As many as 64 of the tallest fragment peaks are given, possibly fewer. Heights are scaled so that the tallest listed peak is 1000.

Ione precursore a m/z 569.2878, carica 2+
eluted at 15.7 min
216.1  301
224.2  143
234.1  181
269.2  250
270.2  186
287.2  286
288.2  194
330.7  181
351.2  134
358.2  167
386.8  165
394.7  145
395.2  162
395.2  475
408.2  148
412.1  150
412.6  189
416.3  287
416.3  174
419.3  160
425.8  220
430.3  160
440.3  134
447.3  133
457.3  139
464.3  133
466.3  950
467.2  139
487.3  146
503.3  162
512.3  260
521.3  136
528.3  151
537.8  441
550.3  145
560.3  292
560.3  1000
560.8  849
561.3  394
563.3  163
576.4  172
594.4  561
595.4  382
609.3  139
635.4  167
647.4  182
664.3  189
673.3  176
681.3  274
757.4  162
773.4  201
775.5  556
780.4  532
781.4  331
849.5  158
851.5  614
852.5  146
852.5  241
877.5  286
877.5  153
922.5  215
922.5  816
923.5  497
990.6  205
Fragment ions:
216.1,b2
269.2,b3-H2O
287.2,b3
358.2,b4
457.3,y4
512.3,y9²⁺
560.3,precursor-H2O²⁺
576.4,y5-H2O
594.4,y5
664.3,b6-NH3
681.3,b6
780.4,y6
781.4,y6 iso1
851.5,y7
852.5,y7 iso1
877.5,b8
922.5,y8
923.5,y8 iso1
990.6,b9
Proposed peptide: NTAAWHPVIE - near certain, 99%
Calculated mass: 1136.5615 Da
Mass error: -0.4 ppm
Cleavages seen: 8 of 9
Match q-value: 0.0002
Protein match: Transcriptional modulator WTM1 (WTM1, Q12363)
Position in protein: 405-414
Species: Saccharomyces cerevisiae
Cleavage: one end was not made by the enzyme
Residues the ladder does not order: P7-V8

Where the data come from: Species of origin: Saccharomyces cerevisiae. Sample conditions: strain: BY4741; material: isolated vacuoles; genotype: wild type; time: stationary phase. Cleaved with trypsin. Fragment tolerance: 0.5 m/z.